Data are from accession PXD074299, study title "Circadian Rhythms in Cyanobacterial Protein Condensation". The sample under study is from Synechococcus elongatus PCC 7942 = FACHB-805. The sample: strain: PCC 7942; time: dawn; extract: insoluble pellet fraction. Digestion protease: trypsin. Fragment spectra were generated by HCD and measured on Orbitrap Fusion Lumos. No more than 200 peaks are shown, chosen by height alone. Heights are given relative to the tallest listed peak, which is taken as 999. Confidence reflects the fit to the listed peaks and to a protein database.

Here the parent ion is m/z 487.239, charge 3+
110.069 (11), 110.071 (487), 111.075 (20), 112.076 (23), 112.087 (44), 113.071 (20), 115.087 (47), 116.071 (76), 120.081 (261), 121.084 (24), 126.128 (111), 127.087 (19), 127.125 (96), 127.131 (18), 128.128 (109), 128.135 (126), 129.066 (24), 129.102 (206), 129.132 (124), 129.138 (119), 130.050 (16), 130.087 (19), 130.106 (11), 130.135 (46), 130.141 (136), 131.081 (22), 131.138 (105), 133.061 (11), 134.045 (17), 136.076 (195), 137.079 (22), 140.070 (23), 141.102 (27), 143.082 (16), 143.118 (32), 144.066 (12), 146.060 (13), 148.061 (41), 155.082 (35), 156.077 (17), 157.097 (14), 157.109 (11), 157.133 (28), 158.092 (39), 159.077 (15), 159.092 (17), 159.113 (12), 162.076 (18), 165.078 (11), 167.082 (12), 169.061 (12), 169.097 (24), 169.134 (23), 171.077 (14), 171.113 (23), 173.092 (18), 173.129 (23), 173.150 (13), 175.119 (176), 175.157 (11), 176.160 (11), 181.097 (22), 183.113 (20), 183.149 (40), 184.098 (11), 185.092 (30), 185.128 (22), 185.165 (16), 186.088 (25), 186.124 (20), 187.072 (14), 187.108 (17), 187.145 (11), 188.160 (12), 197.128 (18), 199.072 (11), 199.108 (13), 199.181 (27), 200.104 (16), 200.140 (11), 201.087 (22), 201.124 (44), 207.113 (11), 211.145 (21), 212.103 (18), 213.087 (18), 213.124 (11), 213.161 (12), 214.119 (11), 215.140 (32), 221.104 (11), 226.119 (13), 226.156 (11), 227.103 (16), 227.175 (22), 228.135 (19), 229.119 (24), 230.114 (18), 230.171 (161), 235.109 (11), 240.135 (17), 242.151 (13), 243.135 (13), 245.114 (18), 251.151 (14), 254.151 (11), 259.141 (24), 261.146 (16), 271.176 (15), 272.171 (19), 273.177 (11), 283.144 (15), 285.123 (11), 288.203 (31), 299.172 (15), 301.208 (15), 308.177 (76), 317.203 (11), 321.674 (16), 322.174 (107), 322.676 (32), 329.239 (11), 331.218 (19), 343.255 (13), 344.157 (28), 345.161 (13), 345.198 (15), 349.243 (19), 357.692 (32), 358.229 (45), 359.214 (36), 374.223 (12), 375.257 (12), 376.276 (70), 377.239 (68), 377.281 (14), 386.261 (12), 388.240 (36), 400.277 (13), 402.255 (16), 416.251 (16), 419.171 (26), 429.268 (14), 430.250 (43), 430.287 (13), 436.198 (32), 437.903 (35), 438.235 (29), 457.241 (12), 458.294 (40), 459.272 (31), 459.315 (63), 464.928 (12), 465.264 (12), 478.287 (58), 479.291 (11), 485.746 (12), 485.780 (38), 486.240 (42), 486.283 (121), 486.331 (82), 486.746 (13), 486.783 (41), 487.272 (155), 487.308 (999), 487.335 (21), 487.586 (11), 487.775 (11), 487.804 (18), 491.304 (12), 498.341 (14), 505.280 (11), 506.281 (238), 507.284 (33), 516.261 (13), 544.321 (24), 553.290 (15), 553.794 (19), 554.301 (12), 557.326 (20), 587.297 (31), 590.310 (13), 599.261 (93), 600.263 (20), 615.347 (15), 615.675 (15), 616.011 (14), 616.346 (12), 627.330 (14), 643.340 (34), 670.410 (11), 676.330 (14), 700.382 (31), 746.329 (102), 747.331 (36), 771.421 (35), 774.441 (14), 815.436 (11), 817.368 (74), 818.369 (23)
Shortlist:
1. (tmt)-FEHAFYC(cam)TR (confidence 99%)
Chemical formula: C64[13C]4H95N16[15N]O17S
Matched intensity: 43%
Protein's organism: Synechococcus elongatus
Residues the ladder does not order: C7-T8
Peak identities: 175.119 -> y1, 436.198 -> y3, 599.261 -> y4, 746.329 -> y5, 817.368 -> y6, 377.239 -> b1, 506.281 -> b2, 643.340 -> b3, 322.174 -> b3²⁺, 357.692 -> b4²⁺, 157.109 -> y1-H2O, 158.092 -> y1-NH3, 259.141 -> y2-NH3, 419.171 -> y3-NH3, 349.243 -> a1, 478.287 -> a2, 615.347 -> a3, 110.071 -> H immonium, 112.087 -> R-NH3 immonium, 120.081 -> F immonium, 136.076 -> Y immonium, 230.171 -> tag ion, 126.128 -> reporter ion, 127.125 -> reporter ion, 127.131 -> reporter ion, 128.128 -> reporter ion, 128.135 -> reporter ion, 129.132 -> reporter ion, 129.138 -> reporter ion, 130.135 -> reporter ion, 130.141 -> reporter ion, 131.138 -> reporter ion, 111.075 -> H immonium isotope, 121.084 -> F immonium isotope, 137.079 -> Y immonium isotope, 322.676 -> b3²⁺ isotope, 479.291 -> a2 isotope, 507.284 -> b2 isotope, 600.263 -> y4 isotope, 616.346 -> a3 isotope, 747.331 -> y5 isotope, 818.369 -> y6 isotope